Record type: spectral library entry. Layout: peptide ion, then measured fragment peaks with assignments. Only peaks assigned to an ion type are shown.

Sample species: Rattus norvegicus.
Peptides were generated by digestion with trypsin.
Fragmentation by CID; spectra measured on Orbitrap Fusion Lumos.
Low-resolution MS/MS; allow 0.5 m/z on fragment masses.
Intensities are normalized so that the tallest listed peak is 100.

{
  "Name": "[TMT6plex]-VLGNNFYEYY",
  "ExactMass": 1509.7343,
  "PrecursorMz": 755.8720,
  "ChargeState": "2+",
  "peakList": [[1166.67, 100, "b(8)+"], [1037.59, 18, "b(7)+"], [874.47, 18, "b(6)+"], [345.14, 17, "y(2)+"], [746.86, 12, "precursor-H2O++"], [727.45, 7, "b(5)+"], [637.16, 7, "y(4)+"], [474.22, 5, "y(3)+"], [456.14, 5, "y(3)-H2O+"], [329.28, 5, "b(1)+"], [1182.53, 5, "y(9)+"], [1069.55, 4, "y(8)+"], [1329.69, 3, "b(9)+"], [442.25, 3, "b(2)+"]]
}
Reliability: high, 99%

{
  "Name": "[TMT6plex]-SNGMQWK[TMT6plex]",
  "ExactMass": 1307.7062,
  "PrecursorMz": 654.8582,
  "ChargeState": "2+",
  "peakList": [[646.16, 100, "precursor-H2O++"], [562.30, 25, "y(2)+"], [376.26, 24, "y(1)+"], [747.34, 20, "b(5)+"], [690.39, 19, "y(3)+"], [992.45, 17, "y(6)+"], [878.47, 17, "y(5)+"], [933.46, 16, "b(6)+"], [619.22, 10, "b(4)+"], [431.13, 9, "b(2)+"], [317.15, 9, "b(1)+"], [905.46, 9, "a(6)+"]]
}
Reliability: high, 99%

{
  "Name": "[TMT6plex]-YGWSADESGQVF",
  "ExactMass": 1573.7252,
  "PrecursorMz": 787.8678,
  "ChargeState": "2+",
  "peakList": [[705.34, 100, "b(4)-H2O+"], [1310.63, 12, "b(10)+"], [1038.48, 7, "b(7)+"], [636.28, 4, "b(3)+"], [778.80, 4, "precursor-H2O++"], [794.38, 3, "b(5)+"], [909.41, 2, "b(6)+"], [376.28, 2, "y(3)-NH3+"], [939.42, 2, "y(9)+"], [723.42, 2, "b(4)+"], [265.19, 2, "y(2)+"]]
}
Reliability: high, 99%

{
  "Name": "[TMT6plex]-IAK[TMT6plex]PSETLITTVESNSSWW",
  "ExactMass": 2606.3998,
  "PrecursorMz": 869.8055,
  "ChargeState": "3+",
  "peakList": [[1100.21, 100, "b(17)-H2O++"], [1109.25, 92, "b(17)++"], [857.24, 88, "b(12)++"], [706.45, 79, "b(9)++"], [1202.24, 49, "b(18)++"], [921.66, 48, "b(13)++"], [1022.23, 38, "b(15)++"], [1065.69, 36, "b(16)++"], [895.35, 33, "y(7)+"], [807.52, 27, "b(11)++"], [851.67, 24, "b(4)-NH3+"], [649.90, 21, "b(8)++"], [1196.49, 20, "y(10)+"], [1095.67, 16, "y(9)+"], [766.36, 16, "y(6)+"], [1133.20, 15, "y(18)++"], [965.26, 15, "b(14)++"]]
}
Reliability: high, 99%